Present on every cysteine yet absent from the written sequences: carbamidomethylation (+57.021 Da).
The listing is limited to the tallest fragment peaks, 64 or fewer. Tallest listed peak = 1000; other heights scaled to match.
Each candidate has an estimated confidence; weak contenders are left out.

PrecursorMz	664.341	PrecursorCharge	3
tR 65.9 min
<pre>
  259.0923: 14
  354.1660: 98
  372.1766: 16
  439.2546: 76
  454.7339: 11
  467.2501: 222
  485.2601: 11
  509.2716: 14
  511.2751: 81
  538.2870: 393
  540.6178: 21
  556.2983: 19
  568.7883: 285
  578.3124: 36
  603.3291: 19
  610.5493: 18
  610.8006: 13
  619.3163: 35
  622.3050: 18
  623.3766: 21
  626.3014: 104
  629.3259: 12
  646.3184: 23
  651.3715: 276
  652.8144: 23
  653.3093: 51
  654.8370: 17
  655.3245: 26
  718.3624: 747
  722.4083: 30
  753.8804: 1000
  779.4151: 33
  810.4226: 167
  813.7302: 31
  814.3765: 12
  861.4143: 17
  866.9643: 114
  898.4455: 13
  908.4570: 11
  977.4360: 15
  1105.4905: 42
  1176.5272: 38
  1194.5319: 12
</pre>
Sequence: EELLAIADDLENRYQAK - 99%
Formula: C86H139N23O31
Bond coverage: 10 of 16
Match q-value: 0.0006
Measured neutral mass: 1990.001 Da
Order not fixed by the main ion series: I6-A7, N12-R13, Y14-K17
Explained peaks: b2 = 259.0923, b3-18 = 354.1660, b3 = 372.1766, y7^2 = 454.7339, b4-18 = 467.2501, b4 = 485.2601, y4 = 509.2716, y8^2 = 511.2751, b5-18 = 538.2870, y14^3 = 540.6178, b5 = 556.2983, y9^2 = 568.7883, y15^3 = 578.3124, y10^2 = 626.3014, b6-18 = 651.3715, y11-18^2 = 652.8144, y11-17^2 = 653.3093, y12^2 = 718.3624, b7-18 = 722.4083, y13^2 = 753.8804, y6 = 779.4151, y14^2 = 810.4226, y15^2 = 866.9643, y7 = 908.4570

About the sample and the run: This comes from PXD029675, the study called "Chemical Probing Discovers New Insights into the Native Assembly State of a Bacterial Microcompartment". The sample was obtained from Salmonella enterica subsp. enterica serovar Typhimurium str. LT2. The sample: strain: LT2; treatment: DSSO cross-linker. The sample was digested using trypsin. Fragmentation was carried out by CID, with Orbitrap Fusion Lumos as the instrument.